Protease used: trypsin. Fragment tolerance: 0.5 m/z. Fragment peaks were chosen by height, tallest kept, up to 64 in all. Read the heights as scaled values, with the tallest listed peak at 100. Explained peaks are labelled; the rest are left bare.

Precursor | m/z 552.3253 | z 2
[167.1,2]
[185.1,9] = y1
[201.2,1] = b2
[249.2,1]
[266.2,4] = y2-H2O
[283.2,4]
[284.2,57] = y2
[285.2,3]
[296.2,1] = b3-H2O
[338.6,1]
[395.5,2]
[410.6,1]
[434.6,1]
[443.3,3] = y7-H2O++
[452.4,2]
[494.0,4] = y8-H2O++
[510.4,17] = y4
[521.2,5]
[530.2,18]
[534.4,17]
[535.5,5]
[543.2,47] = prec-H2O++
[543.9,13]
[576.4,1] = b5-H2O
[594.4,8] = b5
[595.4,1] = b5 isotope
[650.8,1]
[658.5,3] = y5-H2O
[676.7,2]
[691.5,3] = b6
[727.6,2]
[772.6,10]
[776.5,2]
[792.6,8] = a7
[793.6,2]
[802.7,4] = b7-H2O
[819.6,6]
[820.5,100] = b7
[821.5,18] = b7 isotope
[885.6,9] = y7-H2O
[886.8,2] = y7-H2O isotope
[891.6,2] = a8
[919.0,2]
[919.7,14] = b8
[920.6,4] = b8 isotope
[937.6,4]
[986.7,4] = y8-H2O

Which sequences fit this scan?
VTINR[Label:13C(6)15N(4)]PEVR[Label:13C(6)15N(4)] (very strong, 99%)